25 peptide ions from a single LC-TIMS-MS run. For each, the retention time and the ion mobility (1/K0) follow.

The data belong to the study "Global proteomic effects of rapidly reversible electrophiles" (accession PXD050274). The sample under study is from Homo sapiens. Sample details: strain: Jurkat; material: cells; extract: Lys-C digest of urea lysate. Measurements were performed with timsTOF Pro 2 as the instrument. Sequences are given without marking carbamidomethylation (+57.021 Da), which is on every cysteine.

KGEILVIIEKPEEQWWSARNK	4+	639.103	36.8	0.887
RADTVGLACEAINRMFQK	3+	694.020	38.3	0.946
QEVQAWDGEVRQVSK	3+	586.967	25.8	0.852
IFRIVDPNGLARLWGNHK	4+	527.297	38.5	0.780
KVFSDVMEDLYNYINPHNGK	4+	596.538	44.6	0.795
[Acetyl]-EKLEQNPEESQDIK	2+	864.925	24.5	1.090
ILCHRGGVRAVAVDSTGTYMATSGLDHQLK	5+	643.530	27.8	0.963
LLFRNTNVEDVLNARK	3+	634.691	32.6	0.905
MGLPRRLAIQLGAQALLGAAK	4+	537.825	39.7	0.780
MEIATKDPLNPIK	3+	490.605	29.8	0.779
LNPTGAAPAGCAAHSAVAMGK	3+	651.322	24.0	0.932
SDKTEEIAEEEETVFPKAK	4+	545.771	29.3	0.838
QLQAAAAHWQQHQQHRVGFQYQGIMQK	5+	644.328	26.5	0.893
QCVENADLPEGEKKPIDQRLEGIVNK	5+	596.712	28.3	0.869
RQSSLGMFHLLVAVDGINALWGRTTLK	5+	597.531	47.5	0.835
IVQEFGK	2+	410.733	21.2	0.733
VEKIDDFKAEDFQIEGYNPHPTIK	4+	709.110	32.8	0.939
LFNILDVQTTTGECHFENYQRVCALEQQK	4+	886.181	38.7	1.022
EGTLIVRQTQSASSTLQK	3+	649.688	24.6	0.896
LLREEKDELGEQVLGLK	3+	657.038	31.4	0.902
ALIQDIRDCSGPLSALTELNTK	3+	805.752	42.3	0.930
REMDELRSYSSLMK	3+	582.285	29.4	0.868
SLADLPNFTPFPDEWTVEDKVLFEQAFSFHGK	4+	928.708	51.8	1.041
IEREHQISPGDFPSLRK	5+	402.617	25.6	0.726
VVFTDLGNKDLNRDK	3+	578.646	26.1	0.836